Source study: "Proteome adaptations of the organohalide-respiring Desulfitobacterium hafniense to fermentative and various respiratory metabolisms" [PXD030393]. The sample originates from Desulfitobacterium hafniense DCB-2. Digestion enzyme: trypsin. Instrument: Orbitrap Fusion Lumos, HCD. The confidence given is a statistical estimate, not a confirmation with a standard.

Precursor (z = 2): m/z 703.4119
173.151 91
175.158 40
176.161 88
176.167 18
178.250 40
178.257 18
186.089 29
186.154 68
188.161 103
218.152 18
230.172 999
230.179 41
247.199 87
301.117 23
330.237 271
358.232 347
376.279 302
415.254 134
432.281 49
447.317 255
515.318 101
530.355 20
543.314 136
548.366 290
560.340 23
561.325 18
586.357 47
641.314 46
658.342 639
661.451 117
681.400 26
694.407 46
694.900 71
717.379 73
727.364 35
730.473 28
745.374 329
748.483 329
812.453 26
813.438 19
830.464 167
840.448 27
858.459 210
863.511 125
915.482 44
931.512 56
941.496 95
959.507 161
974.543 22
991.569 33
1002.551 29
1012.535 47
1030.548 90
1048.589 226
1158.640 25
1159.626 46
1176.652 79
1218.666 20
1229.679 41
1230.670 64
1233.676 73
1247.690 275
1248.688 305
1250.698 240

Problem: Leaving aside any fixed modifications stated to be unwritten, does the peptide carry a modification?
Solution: Yes (a TMT 6/10/11-plex tag on the N-terminus and a TMT 6/10/11-plex tag on K9).

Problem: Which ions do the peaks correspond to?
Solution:
376.279	y(1)
447.317	y(2)
548.366	y(3)
661.451	y(4)
748.483	y(5)
863.511	y(6)
991.569	y(7)
1048.589	y(8)
358.232	b(1)
415.254	b(2)
543.314	b(3)
658.342	b(4)
745.374	b(5)
858.459	b(6)
959.507	b(7)
1030.548	b(8)
530.355	y(3)-H2O
730.473	y(5)-H2O
974.543	y(7)-NH3
641.314	b(4)-NH3
727.364	b(5)-H2O
840.448	b(6)-H2O
941.496	b(7)-H2O
1012.535	b(8)-H2O
330.237	a(1)
515.318	a(3)
717.379	a(5)
830.464	a(6)
931.512	a(7)
1002.551	a(8)
694.407	precursor-H2O^2
694.900	precursor-NH3^2
186.089	int GQ
301.117	int GQD
230.172	whole tag

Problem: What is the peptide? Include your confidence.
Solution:
  [+229.1629]-QGQDSLTAK[+229.1629]: confident

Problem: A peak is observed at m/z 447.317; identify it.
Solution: The peak at m/z 447.317 comes from y(2), that is, the last 2 residues (AK), charge 1+.

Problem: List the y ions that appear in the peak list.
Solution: y1, y2, y3, y4, y5, y6, y7 and y8.

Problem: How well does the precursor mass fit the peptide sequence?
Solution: Calculation gives m/z 703.4062, hence an error of +8.1 ppm.